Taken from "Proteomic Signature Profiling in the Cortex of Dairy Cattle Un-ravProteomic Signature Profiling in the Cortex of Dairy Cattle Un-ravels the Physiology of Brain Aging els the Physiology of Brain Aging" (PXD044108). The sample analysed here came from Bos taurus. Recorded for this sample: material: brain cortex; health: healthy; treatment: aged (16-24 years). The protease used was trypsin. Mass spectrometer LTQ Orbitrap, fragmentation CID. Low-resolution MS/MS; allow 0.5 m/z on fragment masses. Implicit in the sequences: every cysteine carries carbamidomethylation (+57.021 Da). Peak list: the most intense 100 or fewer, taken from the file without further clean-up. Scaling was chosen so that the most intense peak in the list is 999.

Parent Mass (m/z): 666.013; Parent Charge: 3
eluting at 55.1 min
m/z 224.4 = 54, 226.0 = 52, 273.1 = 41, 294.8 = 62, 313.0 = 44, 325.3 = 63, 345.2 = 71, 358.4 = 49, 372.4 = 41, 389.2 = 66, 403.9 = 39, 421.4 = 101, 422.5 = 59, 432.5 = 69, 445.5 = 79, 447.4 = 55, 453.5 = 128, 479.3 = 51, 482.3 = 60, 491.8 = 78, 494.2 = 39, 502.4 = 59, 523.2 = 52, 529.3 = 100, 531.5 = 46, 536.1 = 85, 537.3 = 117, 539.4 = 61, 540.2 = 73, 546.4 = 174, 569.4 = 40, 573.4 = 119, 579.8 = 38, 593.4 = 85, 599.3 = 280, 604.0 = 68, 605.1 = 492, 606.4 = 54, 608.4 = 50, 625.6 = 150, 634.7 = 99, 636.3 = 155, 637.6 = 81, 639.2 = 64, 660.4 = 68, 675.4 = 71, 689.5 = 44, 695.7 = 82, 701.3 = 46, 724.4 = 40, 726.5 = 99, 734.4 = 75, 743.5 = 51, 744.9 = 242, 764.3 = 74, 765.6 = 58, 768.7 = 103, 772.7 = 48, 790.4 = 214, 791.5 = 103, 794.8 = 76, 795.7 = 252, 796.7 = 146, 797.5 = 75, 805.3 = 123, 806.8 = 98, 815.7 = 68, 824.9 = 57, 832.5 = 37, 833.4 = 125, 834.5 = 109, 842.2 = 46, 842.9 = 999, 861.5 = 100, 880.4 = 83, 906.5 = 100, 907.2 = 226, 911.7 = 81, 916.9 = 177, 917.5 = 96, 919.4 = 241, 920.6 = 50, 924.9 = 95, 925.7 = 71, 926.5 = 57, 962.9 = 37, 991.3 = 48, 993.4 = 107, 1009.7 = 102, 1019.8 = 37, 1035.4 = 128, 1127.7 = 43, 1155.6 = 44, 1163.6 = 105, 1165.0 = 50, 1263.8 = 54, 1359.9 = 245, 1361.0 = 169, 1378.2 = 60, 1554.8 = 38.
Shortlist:
#1 SPKPVKPVEDEDETGLQK	very strong
PTMs: none
Elemental formula: C86H142N22O32
Share of listed intensity explained: 39%
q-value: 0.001
Protein: Protocadherin 1 (PCDH1, A0AAA9SN71)
Protein's organism: Bos taurus
Measured neutral mass: 1995.017 Da
Stretches of unproven order: S1-P2, P4-K6, E9-D10, Q17-K18
Ion assignments: y15++ = 842.9; y16+++ = 605.1; y12 = 1359.9; y8 = 919.4; y7 = 790.4; y5 = 546.4; y12 13C = 1361.0; b8 or y15-H2O++ = 833.4; b15++ = 805.3; y10-H2O++ = 573.4; b15+++ = 537.3; y10 = 1163.6; y7 13C = 791.5; y5-NH3 = 529.3; y16++ = 906.5; b16++ = 861.5; y4 = 445.5; b7 = 734.4; y6 = 675.4; b11++ = 604.0; b10++ = 539.4; y8 13C = 920.6